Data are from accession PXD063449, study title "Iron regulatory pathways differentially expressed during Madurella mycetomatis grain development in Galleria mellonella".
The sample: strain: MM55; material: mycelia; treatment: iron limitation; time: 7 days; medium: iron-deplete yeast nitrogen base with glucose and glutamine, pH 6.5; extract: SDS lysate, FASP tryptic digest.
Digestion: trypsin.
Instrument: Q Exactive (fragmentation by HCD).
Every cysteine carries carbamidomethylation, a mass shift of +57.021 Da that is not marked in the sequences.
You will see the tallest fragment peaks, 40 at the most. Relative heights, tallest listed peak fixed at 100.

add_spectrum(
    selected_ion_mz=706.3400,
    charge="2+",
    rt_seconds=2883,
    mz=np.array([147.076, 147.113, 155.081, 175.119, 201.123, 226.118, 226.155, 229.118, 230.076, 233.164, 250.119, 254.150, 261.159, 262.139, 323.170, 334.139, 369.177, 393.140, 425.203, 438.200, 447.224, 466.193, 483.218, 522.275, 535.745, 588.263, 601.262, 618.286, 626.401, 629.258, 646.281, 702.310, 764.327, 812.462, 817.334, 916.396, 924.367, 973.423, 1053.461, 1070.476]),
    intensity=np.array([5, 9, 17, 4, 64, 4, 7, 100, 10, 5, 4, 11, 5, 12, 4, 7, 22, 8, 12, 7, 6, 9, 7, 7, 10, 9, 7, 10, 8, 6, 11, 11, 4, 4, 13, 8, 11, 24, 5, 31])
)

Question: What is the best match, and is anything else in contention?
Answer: VEIPGVDNYYDK
Conf.: very strong, 99%
Alternatives: none

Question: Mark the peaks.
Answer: 147.113 (y1), 262.139 (y2), 425.203 (y3), 588.263 (y4), 702.310 (y5), 817.334 (y6), 916.396 (y7), 973.423 (y8), 1070.476 (y9), 535.745 (y9²⁺), 229.118 (b2), 1053.461 (y9-NH3), 201.123 (a2), 155.081 (internal PG), 230.076 (internal DN), 254.150 (internal PGV), 369.177 (internal PGVD), 393.140 (internal DNY), 483.218 (internal PGVDN), 646.281 (internal PGVDNY)

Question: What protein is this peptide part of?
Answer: Elongation factor 2 (MMYC01_204380, A0A175W8E2), residues 834 to 845.

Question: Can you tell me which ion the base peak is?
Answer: m/z 229.118 corresponds to b2, i.e. the first 2 residues (VE), charge 1+.